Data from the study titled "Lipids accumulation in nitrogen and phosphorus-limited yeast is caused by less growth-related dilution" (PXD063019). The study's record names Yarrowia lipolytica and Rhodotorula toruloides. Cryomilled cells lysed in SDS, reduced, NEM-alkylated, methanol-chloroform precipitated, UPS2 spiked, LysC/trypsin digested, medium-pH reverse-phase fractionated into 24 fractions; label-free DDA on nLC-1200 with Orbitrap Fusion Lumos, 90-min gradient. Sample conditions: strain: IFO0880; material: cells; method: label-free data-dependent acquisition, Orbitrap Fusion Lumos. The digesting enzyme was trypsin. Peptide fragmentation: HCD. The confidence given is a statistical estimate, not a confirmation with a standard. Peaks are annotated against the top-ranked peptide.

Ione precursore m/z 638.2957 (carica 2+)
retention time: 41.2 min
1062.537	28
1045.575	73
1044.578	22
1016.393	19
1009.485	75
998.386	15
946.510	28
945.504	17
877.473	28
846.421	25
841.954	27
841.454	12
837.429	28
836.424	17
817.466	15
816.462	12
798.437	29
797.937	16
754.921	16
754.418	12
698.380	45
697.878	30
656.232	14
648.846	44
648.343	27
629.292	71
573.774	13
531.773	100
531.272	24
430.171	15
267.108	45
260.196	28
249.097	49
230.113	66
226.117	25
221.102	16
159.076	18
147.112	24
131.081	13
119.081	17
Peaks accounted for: y1 (147.112); y2 (260.196); y7 (846.421); y8 (1009.485); y9++ (573.774); b2 (267.108); b3 (430.171); b8 (1016.393); b2-H2O (249.097); b5-H2O (656.232); b8-H2O (998.386); prec-H2O++ (629.292)
Assignment: EHYEDINDIK
Certainty: confident
Not ruled out: none
Chemical formula: C55H82N14O21 | Share of listed intensity explained: 33% | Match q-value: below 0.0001 | Order not shown by the fragments: E4-D8